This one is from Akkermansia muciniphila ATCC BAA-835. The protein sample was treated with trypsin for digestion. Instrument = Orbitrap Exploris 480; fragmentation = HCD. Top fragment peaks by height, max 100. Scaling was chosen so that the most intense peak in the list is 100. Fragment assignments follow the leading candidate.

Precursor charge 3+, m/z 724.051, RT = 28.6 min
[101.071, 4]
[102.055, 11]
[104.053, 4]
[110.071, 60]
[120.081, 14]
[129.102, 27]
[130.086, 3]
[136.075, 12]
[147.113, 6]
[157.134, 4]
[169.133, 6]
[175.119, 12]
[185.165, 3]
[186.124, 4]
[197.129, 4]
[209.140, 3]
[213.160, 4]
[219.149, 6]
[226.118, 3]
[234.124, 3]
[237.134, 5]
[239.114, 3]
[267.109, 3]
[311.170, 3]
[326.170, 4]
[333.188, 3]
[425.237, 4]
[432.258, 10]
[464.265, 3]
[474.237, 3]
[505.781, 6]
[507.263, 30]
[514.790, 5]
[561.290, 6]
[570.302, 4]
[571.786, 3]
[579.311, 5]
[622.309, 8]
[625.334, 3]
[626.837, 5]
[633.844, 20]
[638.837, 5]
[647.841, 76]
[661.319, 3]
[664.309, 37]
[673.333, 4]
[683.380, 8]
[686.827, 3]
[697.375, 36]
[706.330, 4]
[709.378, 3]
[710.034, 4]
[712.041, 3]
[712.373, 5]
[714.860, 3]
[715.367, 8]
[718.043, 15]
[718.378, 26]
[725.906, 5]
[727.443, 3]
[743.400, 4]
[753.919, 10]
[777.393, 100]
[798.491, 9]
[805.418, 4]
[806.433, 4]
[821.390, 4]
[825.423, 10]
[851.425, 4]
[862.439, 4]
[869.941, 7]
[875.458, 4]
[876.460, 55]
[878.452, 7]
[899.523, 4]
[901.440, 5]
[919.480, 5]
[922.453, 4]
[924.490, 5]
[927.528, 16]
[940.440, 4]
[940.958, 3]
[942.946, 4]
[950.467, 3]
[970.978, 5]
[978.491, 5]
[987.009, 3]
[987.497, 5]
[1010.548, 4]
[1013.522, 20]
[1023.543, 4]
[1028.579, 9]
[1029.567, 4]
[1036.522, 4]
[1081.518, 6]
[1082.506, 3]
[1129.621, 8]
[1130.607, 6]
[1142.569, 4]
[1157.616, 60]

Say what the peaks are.
y1 = 175.119, y3 = 333.188, y4 = 432.258, y6 = 664.309, y7 = 777.393, y8 = 876.460, y9 = 1013.522, y9++ = 507.263, y10 = 1142.569, y10++ = 571.786, y11++ = 622.309, y12++ = 686.827, y17++ = 901.440, b2 = 213.160, b7 = 727.443, b8 = 798.491, b9 = 927.528, b9++ = 464.265, b10 = 1028.579, b10++ = 514.790, b11 = 1157.616, b11++ = 579.311, b12++ = 647.841, b13++ = 697.375, b14++ = 753.919, b15++ = 805.418, b16++ = 869.941, b17++ = 919.480, y18-NH3++ = 970.978, b10-H2O++ = 505.781, b11-H2O++ = 570.302, b12-H2O++ = 638.837, a2 = 185.165, a11 = 1129.621, precursor-H2O+++ = 718.043, precursor-NH3+++ = 718.378, HV-CO internal = 209.140, HV internal = 237.134, EH-CO internal = 239.114, EH internal = 267.109, immonium E = 102.055, immonium H = 110.071

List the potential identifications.
* IVRGLTSAETEHVLCEVSAR (near certain, 99%)

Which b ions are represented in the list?
b2, b7, b8, b9, b10, b11, b12, b13, b14, b15, b16 and b17.

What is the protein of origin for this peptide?
Non-specific serine/threonine protein kinase (Amuc_1769, B2UMN1), residues 456 to 475.